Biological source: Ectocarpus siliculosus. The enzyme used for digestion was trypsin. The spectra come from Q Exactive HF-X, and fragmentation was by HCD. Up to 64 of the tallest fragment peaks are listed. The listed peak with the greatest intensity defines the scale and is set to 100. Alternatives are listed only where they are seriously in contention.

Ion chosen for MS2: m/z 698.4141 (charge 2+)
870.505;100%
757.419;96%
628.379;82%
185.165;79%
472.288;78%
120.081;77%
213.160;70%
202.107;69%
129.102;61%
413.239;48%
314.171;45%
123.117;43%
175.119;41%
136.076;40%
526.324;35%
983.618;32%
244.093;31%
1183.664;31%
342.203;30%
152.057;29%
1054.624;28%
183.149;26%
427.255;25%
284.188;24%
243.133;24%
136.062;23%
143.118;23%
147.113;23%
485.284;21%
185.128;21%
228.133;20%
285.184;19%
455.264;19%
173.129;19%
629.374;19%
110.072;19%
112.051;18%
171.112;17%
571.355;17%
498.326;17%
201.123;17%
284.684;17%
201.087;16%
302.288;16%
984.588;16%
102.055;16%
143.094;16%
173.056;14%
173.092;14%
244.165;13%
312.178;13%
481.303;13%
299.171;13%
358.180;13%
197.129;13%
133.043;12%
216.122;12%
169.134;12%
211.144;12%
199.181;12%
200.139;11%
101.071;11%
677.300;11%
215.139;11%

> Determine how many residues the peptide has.
The peptide is 13 residues long.

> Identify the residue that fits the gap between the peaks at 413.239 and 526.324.
Spacing 113.085 -> leucine or isoleucine (L/I), residue mass 113.084.

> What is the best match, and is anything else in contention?
VLEALLEGVPSLR (high, 99%)

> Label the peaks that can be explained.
{"Imm-E": 102.055, "internal-VP-CO": 169.134, "internal-EA-CO": 173.092, "internal-SL-CO": 173.129, "y1": 175.119, "internal-AL": 185.128, "a2": 185.165, "internal-VP": 197.129, "internal-EA": 201.087, "internal-SL": 201.123, "b2": 213.160, "internal-LE-CO": 215.139, "internal-LE": 243.133, "internal-LEA": 314.171, "b3": 342.203, "b4": 413.239, "internal-LEAL": 427.255, "y4-NH3": 455.264, "y4": 472.288, "a5": 498.326, "b5": 526.324, "y5": 571.355, "y6": 628.379, "y7": 757.419, "y8": 870.505, "y10": 1054.624, "y11": 1183.664}

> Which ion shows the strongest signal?
m/z 870.505 represents y8, namely the last 8 residues (LEGVPSLR), charge 1+.

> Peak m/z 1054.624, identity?
m/z 1054.624, ion y10, the last 10 residues (ALLEGVPSLR), charge 1+.